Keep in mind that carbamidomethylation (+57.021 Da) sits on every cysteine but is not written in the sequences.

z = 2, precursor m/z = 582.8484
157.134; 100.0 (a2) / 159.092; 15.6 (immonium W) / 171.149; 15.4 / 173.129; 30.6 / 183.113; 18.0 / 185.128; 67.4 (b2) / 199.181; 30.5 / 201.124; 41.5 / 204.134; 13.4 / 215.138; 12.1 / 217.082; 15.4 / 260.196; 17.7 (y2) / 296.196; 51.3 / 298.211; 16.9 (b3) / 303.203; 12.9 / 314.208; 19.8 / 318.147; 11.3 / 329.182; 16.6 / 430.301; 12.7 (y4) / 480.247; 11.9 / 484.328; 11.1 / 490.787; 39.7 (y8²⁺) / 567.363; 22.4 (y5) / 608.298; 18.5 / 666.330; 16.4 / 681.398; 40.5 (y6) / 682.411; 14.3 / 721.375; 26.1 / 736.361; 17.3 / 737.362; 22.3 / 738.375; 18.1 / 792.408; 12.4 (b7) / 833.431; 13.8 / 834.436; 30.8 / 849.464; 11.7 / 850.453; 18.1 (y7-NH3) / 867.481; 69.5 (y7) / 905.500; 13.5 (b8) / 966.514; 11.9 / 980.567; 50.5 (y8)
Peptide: AILWNHGILK 0.99
Mods: none | Elemental formula: C56H89N15O12 | Precursor mass error: +0.6 ppm | Matched intensity: 49% | Bond coverage: 7 of 9 | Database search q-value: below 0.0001 | Protein match: Small ribosomal subunit protein bS16 (rpsP, O66523) | Position in protein: 71-80 | Taxon: Aquifex aeolicus | Neutral mass: 1163.682 Da | Order not fixed by the main ion series: A1-I2, L9-K10

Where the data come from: Material from Aquifex aeolicus was analysed. The sample: strain: VF5; material: cells; medium: SME mineral medium with thiosulfate under H2/CO2; time: late exponential phase; extract: total protein extract (5% SDS), S-Trap digestion. Digest: trypsin. MS instrument: Q Exactive | fragmentation: HCD.